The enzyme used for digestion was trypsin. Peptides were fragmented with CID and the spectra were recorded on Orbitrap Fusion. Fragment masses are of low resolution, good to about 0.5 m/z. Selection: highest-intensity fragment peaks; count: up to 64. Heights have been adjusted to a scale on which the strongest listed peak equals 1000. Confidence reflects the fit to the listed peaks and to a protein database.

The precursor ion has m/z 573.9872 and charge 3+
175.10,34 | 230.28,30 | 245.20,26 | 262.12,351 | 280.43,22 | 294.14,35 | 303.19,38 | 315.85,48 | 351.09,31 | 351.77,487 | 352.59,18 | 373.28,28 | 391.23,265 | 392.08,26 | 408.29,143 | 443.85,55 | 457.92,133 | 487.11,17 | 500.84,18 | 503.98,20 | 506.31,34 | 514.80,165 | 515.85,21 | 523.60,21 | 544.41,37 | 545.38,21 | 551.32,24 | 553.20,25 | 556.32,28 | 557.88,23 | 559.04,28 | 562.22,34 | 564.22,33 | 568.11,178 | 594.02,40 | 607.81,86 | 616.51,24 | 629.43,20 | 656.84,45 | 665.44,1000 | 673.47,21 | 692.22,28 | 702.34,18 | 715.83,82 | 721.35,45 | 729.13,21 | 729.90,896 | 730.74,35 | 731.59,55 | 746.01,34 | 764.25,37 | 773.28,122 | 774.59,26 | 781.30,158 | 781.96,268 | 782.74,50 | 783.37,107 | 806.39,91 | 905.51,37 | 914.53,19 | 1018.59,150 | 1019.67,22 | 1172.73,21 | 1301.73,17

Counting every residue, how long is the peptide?
10 amino acid residues.

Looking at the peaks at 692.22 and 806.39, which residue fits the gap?
gap=114.17; residue=asparagine (N); residue mass=114.04

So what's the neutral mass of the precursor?
Subtract 1.00728 from the m/z and multiply the result by 3: 1718.940 Da.

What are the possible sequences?
(tmt)-K(tmt)DLVNWDESR
Confidence in the match: 0.99

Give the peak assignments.
175.10: y1+, 245.20: y2-NH3+, 262.12: y2+, 351.77: b2++, 373.28: y3-H2O+, 391.23: y3+, 392.08: y3+ 13C, 408.29: b3++, 457.92: b4++, 506.31: y4+, 514.80: b5++, 568.11: parent-H2O+++, 607.81: b6++, 665.44: b7++, 692.22: y5+, 702.34: b2+, 729.90: b8++, 773.28: b9++, 806.39: y6+, 905.51: y7+, 914.53: b4+, 1018.59: y8+, 1019.67: y8+ 13C

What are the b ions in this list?
b2, b3, b4, b5, b6, b7, b8 and b9.